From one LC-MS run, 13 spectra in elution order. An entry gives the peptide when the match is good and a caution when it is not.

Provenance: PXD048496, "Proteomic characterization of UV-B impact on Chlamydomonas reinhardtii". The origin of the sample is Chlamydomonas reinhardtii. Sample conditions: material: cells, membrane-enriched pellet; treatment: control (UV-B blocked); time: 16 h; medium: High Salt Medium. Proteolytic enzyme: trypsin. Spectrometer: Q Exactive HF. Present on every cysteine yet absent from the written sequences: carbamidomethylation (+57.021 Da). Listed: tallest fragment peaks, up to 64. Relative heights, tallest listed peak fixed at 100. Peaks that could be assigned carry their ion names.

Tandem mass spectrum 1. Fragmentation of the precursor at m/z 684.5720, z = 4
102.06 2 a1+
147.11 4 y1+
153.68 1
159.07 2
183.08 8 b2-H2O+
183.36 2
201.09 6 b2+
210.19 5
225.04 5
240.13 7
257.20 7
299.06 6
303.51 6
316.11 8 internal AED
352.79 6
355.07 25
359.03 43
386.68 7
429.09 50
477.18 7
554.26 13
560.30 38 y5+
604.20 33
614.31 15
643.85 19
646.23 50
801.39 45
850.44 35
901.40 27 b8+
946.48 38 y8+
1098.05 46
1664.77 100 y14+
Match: (+42.01)-SAEDEKAQAVADEKM(+15.99)QEEKPNTTK (90%)
Chemical formula: C111H183N31O47S
Intensity explained: 35%
Bonds covered: 6 of 23
Observed mass: 2734.259 Da

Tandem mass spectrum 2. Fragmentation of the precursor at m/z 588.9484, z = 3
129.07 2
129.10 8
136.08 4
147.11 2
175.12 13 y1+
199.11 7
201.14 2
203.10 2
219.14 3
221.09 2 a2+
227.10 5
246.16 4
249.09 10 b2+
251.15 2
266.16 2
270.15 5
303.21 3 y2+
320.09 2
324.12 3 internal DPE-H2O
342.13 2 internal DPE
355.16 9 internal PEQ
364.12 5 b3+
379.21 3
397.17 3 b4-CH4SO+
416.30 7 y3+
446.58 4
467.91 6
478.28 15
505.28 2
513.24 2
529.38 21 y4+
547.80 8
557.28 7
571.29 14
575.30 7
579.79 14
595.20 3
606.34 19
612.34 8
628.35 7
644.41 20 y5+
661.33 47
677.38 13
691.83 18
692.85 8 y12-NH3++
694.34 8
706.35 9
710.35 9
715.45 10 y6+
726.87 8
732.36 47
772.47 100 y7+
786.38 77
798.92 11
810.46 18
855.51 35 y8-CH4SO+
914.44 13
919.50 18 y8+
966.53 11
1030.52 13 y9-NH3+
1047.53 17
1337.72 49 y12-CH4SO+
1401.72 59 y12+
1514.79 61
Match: M(+15.99)TDPEQQM(+15.99)GADIIKR (99%)
Chemical formula: C71H121N21O27S2
Intensity explained: 42%
Bonds covered: 10 of 14
Observed mass: 1763.823 Da

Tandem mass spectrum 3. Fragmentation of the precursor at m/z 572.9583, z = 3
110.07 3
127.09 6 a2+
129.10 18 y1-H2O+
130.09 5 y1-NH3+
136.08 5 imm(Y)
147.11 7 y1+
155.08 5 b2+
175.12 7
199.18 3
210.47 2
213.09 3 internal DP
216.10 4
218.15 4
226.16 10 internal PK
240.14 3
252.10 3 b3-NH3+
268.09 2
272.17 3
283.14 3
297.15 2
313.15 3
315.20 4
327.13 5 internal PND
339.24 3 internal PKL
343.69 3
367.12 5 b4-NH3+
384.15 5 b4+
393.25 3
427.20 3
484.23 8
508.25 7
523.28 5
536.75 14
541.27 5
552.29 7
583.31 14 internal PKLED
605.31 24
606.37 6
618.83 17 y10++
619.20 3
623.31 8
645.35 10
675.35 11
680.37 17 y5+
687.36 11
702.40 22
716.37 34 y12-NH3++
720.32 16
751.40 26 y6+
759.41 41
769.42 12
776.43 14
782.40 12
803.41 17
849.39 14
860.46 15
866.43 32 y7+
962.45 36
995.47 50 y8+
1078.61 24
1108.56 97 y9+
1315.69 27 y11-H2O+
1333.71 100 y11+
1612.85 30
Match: GPNDPKLEDAYRVDK (99%)
Chemical formula: C74H117N21O26
Intensity explained: 54%
Bonds covered: 9 of 14
Observed mass: 1715.853 Da

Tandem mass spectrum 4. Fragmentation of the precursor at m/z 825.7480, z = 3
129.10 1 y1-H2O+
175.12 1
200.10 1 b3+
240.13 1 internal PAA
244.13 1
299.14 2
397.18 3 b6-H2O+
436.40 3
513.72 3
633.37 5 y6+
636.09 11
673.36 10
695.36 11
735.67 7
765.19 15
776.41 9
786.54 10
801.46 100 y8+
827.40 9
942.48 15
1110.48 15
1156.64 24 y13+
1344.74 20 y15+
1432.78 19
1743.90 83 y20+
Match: AAGSGALGM(+15.99)PGASSTSGGGALPAASATRK (60%)
Observed mass: 2474.222 Da

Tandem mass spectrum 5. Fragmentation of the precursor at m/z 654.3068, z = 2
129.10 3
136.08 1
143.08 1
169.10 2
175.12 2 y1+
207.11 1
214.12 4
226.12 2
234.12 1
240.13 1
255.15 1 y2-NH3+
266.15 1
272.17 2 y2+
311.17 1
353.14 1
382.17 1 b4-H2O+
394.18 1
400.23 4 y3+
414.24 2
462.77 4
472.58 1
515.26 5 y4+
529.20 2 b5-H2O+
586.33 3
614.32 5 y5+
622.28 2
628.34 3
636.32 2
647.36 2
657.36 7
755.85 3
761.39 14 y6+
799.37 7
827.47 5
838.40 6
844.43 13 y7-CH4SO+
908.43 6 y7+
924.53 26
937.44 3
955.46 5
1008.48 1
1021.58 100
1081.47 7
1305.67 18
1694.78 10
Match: EAAQM(+15.99)FVDQPR (90%)
Chemical formula: C55H86N16O19S
Intensity explained: 19%
Bonds covered: 7 of 10
Observed mass: 1306.599 Da

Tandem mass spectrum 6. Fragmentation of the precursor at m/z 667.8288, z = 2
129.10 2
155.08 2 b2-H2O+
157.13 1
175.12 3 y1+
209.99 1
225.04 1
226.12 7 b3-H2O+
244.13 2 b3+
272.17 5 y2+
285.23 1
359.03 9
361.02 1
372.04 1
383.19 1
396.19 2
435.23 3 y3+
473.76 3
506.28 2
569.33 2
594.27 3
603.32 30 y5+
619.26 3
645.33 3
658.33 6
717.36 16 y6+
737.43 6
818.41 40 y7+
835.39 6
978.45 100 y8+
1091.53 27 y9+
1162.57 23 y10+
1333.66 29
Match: ATALCTNPAYPR (99%)
Chemical formula: C57H91N17O18S
Intensity explained: 75%
Bonds covered: 9 of 11
Observed mass: 1333.643 Da

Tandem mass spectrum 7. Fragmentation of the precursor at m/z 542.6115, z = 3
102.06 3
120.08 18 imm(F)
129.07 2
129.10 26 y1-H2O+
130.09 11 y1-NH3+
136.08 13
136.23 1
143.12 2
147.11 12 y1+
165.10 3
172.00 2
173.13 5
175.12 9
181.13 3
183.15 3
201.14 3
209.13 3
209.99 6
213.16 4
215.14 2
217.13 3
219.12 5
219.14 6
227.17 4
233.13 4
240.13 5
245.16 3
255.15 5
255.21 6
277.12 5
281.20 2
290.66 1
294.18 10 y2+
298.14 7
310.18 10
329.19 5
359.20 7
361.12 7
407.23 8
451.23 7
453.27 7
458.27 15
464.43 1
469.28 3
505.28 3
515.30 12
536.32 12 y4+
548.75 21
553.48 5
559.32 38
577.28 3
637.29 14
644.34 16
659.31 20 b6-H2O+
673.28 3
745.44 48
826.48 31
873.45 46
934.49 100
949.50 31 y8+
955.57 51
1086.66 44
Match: TTM(+15.99)VLDDGQLNKFK (90%)
Chemical formula: C70H116N18O24S
Intensity explained: 18%
Bonds covered: 4 of 13
Observed mass: 1624.813 Da

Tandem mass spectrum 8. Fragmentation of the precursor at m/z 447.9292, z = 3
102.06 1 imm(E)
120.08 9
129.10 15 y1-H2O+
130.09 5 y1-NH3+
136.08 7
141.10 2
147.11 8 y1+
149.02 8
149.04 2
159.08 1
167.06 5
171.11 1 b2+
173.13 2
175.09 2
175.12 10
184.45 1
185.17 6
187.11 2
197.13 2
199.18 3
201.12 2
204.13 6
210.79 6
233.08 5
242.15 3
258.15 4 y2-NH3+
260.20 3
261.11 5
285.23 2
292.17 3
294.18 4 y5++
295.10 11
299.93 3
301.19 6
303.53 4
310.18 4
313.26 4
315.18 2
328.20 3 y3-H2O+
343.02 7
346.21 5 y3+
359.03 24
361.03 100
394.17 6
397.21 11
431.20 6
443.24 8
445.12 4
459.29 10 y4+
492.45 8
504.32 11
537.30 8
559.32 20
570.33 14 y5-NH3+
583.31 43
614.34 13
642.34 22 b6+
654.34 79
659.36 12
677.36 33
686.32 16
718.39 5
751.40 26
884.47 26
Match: LGEKDVLQLAQK (90%)
Chemical formula: C59H104N16O19
Intensity explained: 13%
Bonds covered: 6 of 11
Observed mass: 1340.766 Da

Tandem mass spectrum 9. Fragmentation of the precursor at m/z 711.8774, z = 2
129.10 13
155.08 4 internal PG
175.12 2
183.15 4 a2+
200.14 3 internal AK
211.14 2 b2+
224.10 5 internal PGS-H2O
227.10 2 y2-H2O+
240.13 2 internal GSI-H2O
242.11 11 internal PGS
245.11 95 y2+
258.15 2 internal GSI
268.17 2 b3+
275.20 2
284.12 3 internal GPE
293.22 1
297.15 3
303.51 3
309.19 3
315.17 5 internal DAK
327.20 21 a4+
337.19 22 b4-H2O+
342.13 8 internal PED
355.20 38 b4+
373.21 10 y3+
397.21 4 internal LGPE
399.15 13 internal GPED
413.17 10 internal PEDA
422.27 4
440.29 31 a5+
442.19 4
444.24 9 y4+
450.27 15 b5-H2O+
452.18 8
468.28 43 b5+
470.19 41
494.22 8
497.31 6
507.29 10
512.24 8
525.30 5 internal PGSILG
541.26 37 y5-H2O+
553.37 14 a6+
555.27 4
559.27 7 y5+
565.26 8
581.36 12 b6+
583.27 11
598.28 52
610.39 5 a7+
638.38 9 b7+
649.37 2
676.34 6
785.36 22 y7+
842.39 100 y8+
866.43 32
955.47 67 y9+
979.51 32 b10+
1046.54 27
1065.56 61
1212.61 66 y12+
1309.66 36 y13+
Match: IPGSILGPEDAKPE (99%)
Chemical formula: C63H103N15O22
Intensity explained: 71%
Bonds covered: 11 of 13
Observed mass: 1421.740 Da

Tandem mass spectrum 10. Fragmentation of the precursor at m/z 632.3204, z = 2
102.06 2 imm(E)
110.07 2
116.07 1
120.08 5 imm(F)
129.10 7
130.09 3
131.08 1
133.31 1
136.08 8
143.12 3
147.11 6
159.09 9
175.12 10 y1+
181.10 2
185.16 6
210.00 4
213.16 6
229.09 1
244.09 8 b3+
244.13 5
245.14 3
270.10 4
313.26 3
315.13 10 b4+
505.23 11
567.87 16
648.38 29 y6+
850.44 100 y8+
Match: GGEAVSDLAAFAR (90%)
Chemical formula: C54H86N16O19
Intensity explained: 61%
Bonds covered: 5 of 12
Observed mass: 1262.626 Da

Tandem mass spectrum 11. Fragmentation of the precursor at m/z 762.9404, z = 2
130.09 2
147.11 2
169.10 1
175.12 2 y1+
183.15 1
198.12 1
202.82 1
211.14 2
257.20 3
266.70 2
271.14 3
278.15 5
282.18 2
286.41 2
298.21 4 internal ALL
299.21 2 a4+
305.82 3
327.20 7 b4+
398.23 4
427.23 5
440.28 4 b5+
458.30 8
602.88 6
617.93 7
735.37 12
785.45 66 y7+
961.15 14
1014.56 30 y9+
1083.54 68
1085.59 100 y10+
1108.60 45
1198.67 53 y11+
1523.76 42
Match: AAALLATQPVTDVVR (90%)
Chemical formula: C67H117N19O21
Intensity explained: 52%
Bonds covered: 5 of 14
Observed mass: 1523.866 Da

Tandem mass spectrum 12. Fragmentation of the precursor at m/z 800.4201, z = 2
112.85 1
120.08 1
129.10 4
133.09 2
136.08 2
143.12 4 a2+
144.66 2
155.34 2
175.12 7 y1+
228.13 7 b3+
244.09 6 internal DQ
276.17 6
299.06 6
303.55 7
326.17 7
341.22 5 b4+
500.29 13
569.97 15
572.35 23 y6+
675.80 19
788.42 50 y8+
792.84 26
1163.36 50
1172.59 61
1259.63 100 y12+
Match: AVGLDQDLSEAGLGVR (90%)
Chemical formula: C67H114N20O25
Intensity explained: 48%
Bonds covered: 5 of 15
Observed mass: 1598.826 Da

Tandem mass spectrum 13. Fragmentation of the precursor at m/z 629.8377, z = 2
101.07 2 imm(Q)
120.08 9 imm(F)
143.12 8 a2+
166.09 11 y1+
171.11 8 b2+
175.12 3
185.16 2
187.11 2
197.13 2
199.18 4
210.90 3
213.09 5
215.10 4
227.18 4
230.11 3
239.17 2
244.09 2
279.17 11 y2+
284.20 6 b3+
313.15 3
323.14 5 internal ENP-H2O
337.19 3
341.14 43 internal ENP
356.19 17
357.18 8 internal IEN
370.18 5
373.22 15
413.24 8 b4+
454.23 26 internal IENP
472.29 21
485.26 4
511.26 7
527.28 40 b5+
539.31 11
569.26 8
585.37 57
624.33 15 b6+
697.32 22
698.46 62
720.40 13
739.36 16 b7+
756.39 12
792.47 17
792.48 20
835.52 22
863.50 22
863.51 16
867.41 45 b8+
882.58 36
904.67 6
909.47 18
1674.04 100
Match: AVIENPDQLLF (99%)
Chemical formula: C58H91N13O18
Intensity explained: 32%
Bonds covered: 9 of 10
Observed mass: 1257.661 Da